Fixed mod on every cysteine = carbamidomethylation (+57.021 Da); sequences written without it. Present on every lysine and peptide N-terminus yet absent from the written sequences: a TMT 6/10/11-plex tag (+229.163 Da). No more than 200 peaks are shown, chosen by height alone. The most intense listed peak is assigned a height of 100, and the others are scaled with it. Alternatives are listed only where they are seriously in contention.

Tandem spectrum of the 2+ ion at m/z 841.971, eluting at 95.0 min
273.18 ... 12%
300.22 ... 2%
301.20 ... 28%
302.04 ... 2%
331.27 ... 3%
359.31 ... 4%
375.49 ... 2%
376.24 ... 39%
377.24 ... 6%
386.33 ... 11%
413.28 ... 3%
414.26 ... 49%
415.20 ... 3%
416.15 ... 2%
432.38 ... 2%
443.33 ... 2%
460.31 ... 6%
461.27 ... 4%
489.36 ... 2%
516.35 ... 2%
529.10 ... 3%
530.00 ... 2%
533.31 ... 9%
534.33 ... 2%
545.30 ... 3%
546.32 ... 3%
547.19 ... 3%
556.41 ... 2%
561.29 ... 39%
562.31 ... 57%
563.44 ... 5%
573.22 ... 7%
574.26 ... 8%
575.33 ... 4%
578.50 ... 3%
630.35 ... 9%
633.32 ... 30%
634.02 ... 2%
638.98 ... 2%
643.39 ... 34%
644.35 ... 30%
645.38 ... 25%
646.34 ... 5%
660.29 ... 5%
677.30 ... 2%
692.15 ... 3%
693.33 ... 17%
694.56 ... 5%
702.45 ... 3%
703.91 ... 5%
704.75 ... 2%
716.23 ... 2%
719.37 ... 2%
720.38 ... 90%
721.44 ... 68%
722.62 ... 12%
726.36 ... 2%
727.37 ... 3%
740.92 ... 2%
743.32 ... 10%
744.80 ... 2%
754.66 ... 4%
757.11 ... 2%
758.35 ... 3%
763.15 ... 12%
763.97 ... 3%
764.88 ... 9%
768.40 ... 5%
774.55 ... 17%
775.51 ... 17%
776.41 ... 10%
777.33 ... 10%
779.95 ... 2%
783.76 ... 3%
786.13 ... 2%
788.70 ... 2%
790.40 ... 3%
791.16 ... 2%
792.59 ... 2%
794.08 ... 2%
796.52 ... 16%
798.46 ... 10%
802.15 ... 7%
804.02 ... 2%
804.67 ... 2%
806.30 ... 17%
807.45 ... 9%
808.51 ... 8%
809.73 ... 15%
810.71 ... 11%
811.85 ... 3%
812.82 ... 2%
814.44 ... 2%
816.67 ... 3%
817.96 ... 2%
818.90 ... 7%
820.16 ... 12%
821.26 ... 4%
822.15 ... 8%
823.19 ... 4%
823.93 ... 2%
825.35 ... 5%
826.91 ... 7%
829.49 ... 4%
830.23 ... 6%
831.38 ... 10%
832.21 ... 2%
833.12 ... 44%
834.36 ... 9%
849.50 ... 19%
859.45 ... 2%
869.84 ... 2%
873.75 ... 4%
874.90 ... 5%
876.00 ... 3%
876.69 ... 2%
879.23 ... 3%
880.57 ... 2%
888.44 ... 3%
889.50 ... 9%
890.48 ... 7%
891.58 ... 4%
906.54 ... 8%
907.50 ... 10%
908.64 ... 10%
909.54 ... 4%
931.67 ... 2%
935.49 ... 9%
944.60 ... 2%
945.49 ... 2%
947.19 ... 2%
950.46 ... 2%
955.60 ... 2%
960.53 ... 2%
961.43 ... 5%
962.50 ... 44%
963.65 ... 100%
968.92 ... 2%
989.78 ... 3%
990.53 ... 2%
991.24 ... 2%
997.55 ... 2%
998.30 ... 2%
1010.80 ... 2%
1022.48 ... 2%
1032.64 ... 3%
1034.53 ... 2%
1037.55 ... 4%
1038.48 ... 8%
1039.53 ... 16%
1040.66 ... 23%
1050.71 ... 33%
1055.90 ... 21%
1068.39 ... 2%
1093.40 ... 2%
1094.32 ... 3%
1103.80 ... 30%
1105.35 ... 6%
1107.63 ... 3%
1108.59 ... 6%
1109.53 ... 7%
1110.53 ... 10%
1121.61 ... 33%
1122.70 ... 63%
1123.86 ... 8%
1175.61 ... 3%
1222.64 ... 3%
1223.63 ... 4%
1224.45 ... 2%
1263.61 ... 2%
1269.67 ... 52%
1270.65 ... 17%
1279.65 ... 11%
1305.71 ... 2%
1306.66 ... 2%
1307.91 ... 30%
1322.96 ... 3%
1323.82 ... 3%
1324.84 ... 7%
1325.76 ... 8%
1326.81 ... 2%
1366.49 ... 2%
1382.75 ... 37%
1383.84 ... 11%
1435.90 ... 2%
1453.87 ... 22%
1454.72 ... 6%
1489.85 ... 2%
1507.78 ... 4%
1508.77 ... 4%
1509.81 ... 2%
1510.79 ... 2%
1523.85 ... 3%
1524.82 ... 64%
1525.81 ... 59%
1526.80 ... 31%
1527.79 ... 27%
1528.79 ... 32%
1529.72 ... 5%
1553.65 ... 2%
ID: ALFCLESAWK
Reliability: firm, 99%
Elemental formula: C73[13C]8H125N15[15N]2O19S
Calculated mass: 1681.9267 Da
Backbone bonds with an ion: 9 of 9
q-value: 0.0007
Species: Homo sapiens
Measured neutral mass: 1681.927 Da
Termini: one end was not made by the enzyme
Ions assigned:
a1 273.18
b1 301.20
y1-NH3 359.31
y1 376.24
y1 M+1 377.24
a2 386.33
b2 414.26
b2 M+1 415.20
a3 533.31
y2-NH3 545.30
b3 561.29
y2 562.31
y2 M+1 563.44
y3 633.32
a4 693.33
y4-H2O 702.45
y4 720.38
y5-H2O 831.38
y5-H2O M+1 832.21
p-H2O^2+ 833.12
y5 849.50
a6 935.49
y6 962.50
b6 963.65
b7-H2O 1032.64
b7 1050.71
b8 1121.61
y7 1122.70
y7 M+1 1123.86
y8 1269.67
y8 M+1 1270.65
a9 1279.65
b9 1307.91
y9 1382.75
y9 M+1 1383.84

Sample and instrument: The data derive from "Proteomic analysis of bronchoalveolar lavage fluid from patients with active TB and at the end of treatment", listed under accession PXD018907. Origin (species): Homo sapiens. Experimental condition: material: bronchoalveolar lavage fluid supernatant; mixed groups: active TB pretreatment and end of treatment in one TMT set; extract: albumin and IgG depleted, C18 StageTip fractionated peptides; fraction: fraction 8. The proteins underwent trypsin digestion. Fragmentation was carried out by CID, with Orbitrap Fusion Lumos as the instrument. MS2 resolution: low (0.5 m/z tolerance).